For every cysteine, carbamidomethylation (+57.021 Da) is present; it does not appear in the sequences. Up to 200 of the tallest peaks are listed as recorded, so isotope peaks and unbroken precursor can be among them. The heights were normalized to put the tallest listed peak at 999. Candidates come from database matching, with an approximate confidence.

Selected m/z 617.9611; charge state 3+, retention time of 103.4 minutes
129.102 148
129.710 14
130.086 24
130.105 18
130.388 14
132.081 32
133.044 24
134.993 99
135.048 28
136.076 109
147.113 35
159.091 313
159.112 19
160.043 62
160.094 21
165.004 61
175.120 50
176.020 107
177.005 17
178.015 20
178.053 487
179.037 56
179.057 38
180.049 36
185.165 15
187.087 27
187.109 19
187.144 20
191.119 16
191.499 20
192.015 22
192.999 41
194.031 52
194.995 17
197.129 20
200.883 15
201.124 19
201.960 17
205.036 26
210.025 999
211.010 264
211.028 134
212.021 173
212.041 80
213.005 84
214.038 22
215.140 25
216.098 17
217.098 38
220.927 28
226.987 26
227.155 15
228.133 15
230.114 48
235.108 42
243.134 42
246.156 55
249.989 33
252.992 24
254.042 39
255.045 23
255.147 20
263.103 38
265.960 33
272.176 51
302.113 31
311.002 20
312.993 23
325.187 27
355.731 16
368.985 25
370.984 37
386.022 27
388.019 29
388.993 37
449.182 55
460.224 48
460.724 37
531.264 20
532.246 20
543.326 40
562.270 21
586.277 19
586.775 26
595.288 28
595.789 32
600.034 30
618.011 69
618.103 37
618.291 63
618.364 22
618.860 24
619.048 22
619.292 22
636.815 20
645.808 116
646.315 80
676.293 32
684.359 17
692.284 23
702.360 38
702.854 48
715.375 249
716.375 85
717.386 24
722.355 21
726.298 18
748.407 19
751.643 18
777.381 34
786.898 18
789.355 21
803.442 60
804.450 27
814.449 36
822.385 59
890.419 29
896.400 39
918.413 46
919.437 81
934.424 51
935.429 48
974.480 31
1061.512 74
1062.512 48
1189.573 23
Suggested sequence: FDWLTQSCVPKDEAR
Estimated probability: 0.99
Chemical formula: C81H122N22O26S
Calculated monoisotopic mass: 1850.8621 Da
Organism: Drosophila melanogaster
Order not shown by the fragments: F1-D2, P10-E13
Peak identities: y(1) 175.120; y(2) 246.156; y(6) 715.375; y(7) 814.449; y(8) 974.480; y(9) 1061.512; y(9)^2 531.264; y(10) 1189.573; y(10)^2 595.288; y(11)^2 645.808; y(12)^2 702.360; b(2) 263.103; b(3) 449.182; b(4) 562.270; y(10)-H2O^2 586.277; y(10)-NH3^2 586.775; y(11)-H2O^2 636.815; a(2) 235.108; immonium C(cam) 133.044; immonium W 159.091; immonium W isotope 160.094; y(10)^2 isotope 595.789; y(11)^2 isotope 646.315; y(6) isotope 716.375; y(9) isotope 1062.512

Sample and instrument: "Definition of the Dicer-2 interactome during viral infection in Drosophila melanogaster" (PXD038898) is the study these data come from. The sample derives from Drosophila melanogaster. Whole flies lysed, anti-GFP immunoprecipitation (uMACS), methanol/ammonium acetate precipitation, reduction-alkylation, trypsin digestion; nanoLC C18 reversed-phase, Q Exactive Plus, positive mode DDA, HCD; spectral counting. Recorded for this sample: material: whole adult flies; extract: anti-GFP immunoprecipitate. enzyme=trypsin.